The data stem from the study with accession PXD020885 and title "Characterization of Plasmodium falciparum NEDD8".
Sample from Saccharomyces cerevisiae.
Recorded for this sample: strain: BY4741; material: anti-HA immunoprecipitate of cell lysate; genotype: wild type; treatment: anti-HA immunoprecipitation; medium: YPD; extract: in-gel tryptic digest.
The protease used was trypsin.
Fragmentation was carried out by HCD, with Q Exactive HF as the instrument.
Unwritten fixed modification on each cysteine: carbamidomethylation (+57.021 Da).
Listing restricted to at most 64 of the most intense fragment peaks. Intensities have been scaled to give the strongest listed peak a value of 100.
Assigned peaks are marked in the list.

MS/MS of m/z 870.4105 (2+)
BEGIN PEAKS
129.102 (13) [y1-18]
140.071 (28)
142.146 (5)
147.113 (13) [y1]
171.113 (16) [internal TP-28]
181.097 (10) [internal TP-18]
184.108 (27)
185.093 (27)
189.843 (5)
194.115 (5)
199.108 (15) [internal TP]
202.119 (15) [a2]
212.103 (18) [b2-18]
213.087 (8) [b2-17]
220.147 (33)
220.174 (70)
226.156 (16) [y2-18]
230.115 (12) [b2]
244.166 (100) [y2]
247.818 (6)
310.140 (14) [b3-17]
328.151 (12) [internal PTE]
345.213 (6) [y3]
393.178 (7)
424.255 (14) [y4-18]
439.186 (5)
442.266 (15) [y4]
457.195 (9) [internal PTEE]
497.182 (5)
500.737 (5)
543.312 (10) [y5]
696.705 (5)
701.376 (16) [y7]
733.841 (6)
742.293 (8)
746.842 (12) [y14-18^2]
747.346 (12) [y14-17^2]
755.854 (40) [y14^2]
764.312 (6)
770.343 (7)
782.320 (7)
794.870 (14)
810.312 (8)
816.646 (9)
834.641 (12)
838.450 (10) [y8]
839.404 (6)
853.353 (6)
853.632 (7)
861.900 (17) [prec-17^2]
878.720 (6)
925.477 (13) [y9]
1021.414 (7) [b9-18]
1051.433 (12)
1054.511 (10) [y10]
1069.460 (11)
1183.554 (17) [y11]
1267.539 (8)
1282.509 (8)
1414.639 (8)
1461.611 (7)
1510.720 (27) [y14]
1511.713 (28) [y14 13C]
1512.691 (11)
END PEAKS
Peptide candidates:
1. QTPTEEESHSATPTPK [0.99]
Mods: none; Elemental formula: C72H114N20O30; Calculated monoisotopic mass: 1738.8010 Da; Error: +3.1 ppm; Explained intensity: 57%; Backbone bonds with an ion: 11 of 15; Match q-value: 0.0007; From protein: Protein PSP2 (PSP2, P50109); Taxon: Saccharomyces cerevisiae; Order not fixed by the main ion series: Q1-T2, P3-E5, S10-A11